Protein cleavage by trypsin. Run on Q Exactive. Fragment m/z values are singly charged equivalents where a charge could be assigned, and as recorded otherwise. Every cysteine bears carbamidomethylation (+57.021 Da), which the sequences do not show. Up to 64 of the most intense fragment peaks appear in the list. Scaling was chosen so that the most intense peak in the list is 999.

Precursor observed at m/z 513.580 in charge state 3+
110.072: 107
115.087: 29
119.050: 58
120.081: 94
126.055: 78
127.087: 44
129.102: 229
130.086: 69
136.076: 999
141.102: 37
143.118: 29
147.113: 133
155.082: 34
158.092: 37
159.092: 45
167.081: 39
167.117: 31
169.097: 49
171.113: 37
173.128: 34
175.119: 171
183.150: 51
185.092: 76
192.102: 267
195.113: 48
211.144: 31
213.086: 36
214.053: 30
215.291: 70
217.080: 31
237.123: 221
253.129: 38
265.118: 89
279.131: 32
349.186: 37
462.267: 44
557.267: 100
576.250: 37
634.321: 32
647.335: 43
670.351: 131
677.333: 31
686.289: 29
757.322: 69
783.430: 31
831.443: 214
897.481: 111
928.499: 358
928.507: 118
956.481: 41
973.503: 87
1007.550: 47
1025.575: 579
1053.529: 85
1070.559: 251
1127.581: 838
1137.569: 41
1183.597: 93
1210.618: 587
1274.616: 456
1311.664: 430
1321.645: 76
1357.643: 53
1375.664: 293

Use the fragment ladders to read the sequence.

Precursor m/z = 513.580, charge = 3+, neutral mass = 1537.718 Da.

y ladder, starting at 19.018 for water plus a proton, read from the C-terminus:
y1 175.119: +156.101 = R
y3 349.186: +174.067 = tentatively S + S
y4 462.267: +113.081 = L/I
y 973.503: +511.236 = an unassigned stretch
y 1070.559: +97.056 = P
y 1127.581: +57.022 = G
y 1274.616: +147.035 = M(+15.99)
y 1375.664: +101.048 = T
End of the y ladder to MH+: 163.06 = Y

Sequence with mass gaps: YTM[Oxidation]GP[511.236]L[174.067]R. Mass does not tell L from I, so L stands for either.

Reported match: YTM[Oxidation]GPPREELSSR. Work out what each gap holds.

The gap of 511.236 is PREE, calculated 511.239.
The gap of 174.067 is SS, calculated 174.064.
The whole peptide comes to 1537.719 Da, against 1537.718 measured.

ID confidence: 99%
Peak assignments:
175.119	y1
349.186	y3
462.267	y4
973.503	y8
1070.559	y9
1127.581	y10
1274.616	y11
1375.664	y12
265.118	b2
158.092	y1-NH3
956.481	y8-NH3
1053.529	y9-NH3
1210.618	y11-CH4SO
1311.664	y12-CH4SO
1357.643	y12-H2O
237.123	a2
127.087	int(GP-CO)
155.082	int(GP)
167.117	int(PP-CO)
195.113	int(PP)
136.076	imm. Y